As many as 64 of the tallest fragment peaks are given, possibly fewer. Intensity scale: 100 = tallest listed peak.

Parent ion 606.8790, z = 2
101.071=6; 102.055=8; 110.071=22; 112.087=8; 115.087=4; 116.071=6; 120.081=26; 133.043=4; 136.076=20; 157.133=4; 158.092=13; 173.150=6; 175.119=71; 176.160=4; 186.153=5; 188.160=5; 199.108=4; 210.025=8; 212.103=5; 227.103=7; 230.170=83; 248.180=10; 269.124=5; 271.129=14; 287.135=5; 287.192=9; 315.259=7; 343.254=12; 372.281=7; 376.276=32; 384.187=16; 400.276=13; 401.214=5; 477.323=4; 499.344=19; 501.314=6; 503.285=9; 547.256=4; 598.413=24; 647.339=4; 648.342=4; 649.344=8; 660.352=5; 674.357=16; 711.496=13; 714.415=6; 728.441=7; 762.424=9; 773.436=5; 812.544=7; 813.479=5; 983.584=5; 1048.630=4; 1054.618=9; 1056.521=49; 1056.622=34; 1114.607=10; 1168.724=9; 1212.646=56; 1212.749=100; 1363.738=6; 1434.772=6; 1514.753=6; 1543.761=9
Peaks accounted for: 175.119 y1 +R | 401.214 y3 +PE | 714.415 y6 +VLT | 813.479 y7 +V | 287.192 b1 +[TMT6plex]-G | 400.276 b2 +L | 499.344 b3 +V | 598.413 b4 +V | 711.496 b5 +L | 812.544 b6 +T | 158.092 y1-NH3 | 287.135 y2-NH3 | 384.187 y3-NH3 | 372.281 a2 | 1212.749 precursor | 102.055 Imm-E | 112.087 Imm-R-NH3 | 230.170 cleaved tag
Plausible peptides:
#1 [TMT6plex]-GLVVLTPER [near certain]
Molecular formula: C52[13C]4H98N13[15N]O15; Precursor error: -0.5 ppm; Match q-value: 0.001; Source protein: Disintegrin and metalloproteinase domain-containing protein 15 (ADAM15, Q13444); Taxon: Homo sapiens; Measured neutral mass: 1211.743 Da

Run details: In terms of species, the sample is from Homo sapiens. Protease used: trypsin. The data come from Q Exactive HF-X. Note that fragments of known charge are reported as if singly charged.